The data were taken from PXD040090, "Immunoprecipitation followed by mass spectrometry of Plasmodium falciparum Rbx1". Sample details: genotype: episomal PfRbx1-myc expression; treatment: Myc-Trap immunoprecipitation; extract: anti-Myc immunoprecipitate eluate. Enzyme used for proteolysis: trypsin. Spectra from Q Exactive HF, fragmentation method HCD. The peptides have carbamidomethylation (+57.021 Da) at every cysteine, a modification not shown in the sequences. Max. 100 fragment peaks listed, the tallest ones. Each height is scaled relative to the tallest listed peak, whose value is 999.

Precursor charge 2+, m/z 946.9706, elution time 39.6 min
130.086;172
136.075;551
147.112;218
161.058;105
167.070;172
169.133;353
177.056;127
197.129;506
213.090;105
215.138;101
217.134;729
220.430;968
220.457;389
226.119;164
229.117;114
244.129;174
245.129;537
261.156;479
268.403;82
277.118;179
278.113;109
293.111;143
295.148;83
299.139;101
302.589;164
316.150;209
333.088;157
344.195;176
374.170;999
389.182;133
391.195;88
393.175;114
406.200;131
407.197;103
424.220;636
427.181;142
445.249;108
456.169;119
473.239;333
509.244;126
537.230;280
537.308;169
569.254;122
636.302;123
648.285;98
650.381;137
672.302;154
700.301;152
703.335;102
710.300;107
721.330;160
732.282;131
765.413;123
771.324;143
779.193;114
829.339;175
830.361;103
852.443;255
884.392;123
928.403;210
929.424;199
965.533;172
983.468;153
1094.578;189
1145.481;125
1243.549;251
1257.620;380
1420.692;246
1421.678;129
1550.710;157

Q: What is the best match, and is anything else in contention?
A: VPFEYYEISDLIYNK (99%)

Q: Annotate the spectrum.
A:
y1-NH3: 130.086
imm(Y): 136.075
y1: 147.112
a2: 169.133
b2: 197.129
y2-NH3: 244.129
y2: 261.156
int(ISD): 316.150
b3: 344.195
int(PFE): 374.170
int(IYN): 391.195
int(YEI): 406.200
y3-NH3: 407.197
y3: 424.220
b4: 473.239
int(PFEY): 537.230
y4: 537.308
b5: 636.302
y5: 650.381
int(PFEYY): 700.301
y6: 765.413
int(PFEYYE): 829.339
y7: 852.443
b7: 928.403
y8: 965.533
y9: 1094.578
b10: 1243.549
y10: 1257.620
y11: 1420.692

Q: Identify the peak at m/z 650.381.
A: m/z 650.381 = y5; the last 5 residues (LIYNK), charge 1+.

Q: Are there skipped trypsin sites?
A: No.